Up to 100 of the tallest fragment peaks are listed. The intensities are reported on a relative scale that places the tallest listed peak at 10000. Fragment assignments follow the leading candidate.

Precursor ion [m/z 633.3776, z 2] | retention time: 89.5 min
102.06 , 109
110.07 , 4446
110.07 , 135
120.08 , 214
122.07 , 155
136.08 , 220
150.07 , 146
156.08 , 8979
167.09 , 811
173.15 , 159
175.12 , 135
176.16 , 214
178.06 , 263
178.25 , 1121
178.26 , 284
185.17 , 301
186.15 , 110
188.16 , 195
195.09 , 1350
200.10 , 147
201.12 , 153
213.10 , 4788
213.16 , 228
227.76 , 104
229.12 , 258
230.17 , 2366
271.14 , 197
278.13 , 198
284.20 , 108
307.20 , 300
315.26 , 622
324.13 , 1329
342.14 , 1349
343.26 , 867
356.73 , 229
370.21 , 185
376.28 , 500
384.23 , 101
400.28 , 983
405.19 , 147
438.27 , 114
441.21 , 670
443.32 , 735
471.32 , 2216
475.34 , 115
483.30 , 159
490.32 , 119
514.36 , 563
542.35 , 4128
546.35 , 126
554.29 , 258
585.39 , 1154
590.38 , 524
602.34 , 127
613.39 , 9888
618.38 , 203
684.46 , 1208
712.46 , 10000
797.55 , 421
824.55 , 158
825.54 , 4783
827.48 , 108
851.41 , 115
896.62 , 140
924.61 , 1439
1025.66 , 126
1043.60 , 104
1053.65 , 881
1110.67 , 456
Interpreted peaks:
- 156.08: y1 +H
- 213.10: y2 +G
- 342.14: y3 +E
- 441.21: y4 +V
- 554.29: y5 +I
- 343.26: b1 +(tmt)-L
- 400.28: b2 +G
- 471.32: b3 +A
- 542.35: b4 +A
- 613.39: b5 +A
- 712.46: b6 +V
- 825.54: b7 +I
- 924.61: b8 +V
- 1053.65: b9 +E
- 1110.67: b10 +G
- 195.09: y2-H2O
- 324.13: y3-H2O
- 315.26: a1
- 443.32: a3
- 514.36: a4
- 585.39: a5
- 684.46: a6
- 797.55: a7
- 896.62: a8
- 1025.66: a9
- 185.17: int VI-CO
- 200.10: int GAA
- 201.12: int VE-CO
- 213.16: int VI
- 229.12: int VE
- 271.14: int GAAA
- 284.20: int AVI
- 102.06: imm(E)
- 110.07: imm(H)
- 230.17: tag ion
Matches:
1. (tmt)-LGAAAVIVEGH 99%
Molecular formula: C54[13C]4H97N14[15N]O16; Theoretical neutral mass: 1264.7342 Da; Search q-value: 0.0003; Organism: Desulfitobacterium hafniense; Neutral mass: 1264.741 Da

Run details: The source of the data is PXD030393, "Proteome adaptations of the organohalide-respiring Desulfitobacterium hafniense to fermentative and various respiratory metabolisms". Sample organism: Desulfitobacterium hafniense DCB-2. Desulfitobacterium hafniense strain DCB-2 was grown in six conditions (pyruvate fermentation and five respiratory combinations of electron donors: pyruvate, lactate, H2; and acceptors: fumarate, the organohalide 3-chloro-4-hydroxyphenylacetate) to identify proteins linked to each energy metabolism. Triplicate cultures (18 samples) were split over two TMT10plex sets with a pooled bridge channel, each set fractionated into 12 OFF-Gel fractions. The sample: strain: DCB-2; material: cells; extract: OFF-Gel peptide fraction; fraction: 05. Digestion was done with trypsin. How were the spectra acquired? On Orbitrap Fusion Lumos, using HCD.